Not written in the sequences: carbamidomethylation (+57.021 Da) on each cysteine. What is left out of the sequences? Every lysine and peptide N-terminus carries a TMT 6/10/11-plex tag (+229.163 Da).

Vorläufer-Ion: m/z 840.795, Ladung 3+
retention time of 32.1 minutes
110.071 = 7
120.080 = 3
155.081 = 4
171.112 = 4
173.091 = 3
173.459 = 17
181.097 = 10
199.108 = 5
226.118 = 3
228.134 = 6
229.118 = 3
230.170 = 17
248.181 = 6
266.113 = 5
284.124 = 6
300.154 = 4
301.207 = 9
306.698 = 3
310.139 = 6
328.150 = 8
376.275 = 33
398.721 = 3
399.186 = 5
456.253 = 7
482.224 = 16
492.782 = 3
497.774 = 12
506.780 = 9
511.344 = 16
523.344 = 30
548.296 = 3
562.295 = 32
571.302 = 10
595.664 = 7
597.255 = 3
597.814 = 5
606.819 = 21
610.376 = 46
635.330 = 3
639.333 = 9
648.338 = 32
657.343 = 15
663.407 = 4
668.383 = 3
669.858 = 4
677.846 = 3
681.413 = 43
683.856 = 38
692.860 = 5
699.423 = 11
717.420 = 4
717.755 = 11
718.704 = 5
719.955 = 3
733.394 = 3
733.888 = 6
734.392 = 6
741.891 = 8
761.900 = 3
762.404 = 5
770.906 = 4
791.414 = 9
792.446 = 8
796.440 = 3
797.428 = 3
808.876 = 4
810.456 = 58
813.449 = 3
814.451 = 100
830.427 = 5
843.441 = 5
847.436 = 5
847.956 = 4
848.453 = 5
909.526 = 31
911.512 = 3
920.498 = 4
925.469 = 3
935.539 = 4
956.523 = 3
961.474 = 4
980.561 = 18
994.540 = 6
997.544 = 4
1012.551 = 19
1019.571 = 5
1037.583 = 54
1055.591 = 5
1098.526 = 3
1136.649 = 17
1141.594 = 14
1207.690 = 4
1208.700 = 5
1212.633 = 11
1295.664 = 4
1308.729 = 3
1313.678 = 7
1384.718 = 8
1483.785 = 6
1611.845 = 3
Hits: {"APITSDPTEATAVGAVEASFK": "secure"}
PTMs: only the fixed ones
Elemental formula: C106[13C]8H184N24[15N]2O37
Matched intensity: 61%
Backbone bonds with an ion: 18 of 20
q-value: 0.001
Species: Homo sapiens
Cleavage: one end was not made by the enzyme
Stretches of unproven order: P2-I3, T4-S5
Fragment annotation:
- imm F, 120.080
- internal AT-H2O, 155.081
- internal AV, 171.112
- internal AT, 173.091
- internal PT-H2O, 181.097
- internal PT, 199.108
- internal AVG, 228.134
- internal VE, 229.118
- intact tag, 230.170
- internal AVE, 300.154
- b1, 301.207
- internal PTE-H2O, 310.139
- internal PTE, 328.150
- y1, 376.275
- internal PTEA, 399.186
- b3, 511.344
- y2, 523.344
- y3, 610.376
- y4-H2O, 663.407
- y4, 681.413
- b5, 699.423
- y5-H2O, 792.446
- b6-H2O, 796.440
- y5, 810.456
- b6, 814.451
- y6, 909.526
- b7, 911.512
- y7, 980.561
- b8-H2O, 994.540
- b8, 1012.551
- y8-H2O, 1019.571
- y8, 1037.583
- y9, 1136.649
- b9, 1141.594
- y10, 1207.690
- y10 isotope, 1208.700
- b10, 1212.633
- b11-H2O, 1295.664
- y11, 1308.729
- b11, 1313.678
- b12, 1384.718
- b13, 1483.785
- b15, 1611.845

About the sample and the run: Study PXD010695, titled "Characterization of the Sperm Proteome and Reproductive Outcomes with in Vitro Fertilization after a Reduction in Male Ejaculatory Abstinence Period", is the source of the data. Sampled organism(s): Homo sapiens. Sample details: material: sperm from semen; clinical group: normal. Proteins were cut into peptides with trypsin. The fragmentation method was HCD, and the measurements were made on Orbitrap Fusion.